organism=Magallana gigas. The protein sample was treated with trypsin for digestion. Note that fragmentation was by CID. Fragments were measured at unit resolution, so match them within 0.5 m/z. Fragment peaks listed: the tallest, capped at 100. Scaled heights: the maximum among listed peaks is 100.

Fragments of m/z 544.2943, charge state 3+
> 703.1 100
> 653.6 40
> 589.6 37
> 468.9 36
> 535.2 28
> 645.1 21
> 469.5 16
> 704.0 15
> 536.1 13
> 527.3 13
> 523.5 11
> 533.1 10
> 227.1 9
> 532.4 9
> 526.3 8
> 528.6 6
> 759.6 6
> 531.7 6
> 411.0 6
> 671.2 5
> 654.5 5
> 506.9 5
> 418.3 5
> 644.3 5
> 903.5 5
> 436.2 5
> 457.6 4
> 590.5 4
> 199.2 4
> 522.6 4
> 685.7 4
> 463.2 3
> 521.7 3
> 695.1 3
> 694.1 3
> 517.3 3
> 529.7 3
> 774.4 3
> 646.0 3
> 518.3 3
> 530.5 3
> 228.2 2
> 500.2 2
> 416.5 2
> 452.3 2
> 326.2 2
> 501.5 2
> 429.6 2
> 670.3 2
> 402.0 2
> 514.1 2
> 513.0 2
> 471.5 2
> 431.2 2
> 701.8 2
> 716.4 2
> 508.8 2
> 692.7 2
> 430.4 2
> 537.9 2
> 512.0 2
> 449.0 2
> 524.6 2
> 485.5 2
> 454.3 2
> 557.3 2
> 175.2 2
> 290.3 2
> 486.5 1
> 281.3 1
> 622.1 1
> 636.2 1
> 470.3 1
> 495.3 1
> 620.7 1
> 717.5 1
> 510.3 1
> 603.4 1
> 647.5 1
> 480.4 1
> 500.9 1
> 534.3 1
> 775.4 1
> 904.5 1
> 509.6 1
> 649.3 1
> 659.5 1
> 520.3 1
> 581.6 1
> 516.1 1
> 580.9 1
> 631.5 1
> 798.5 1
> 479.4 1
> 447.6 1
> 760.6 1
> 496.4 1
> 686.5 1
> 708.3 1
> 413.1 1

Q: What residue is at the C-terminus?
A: The residue is arginine (R).

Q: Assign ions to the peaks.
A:
- y(12)^2, 703.1
- y(11)^2, 653.6
- y(10)^2, 589.6
- b(9)-18^2, 535.2
- y(5)-17, 527.3
- y(9)-18^2, 523.5
- b(2), 227.1
- y(9)^2, 532.4
- y(5)-18, 526.3
- y(13)^2, 759.6
- a(2), 199.2
- b(3), 326.2

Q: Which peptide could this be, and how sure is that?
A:
  LLVQNQDEM(ox)LKAGR (confidence 99%)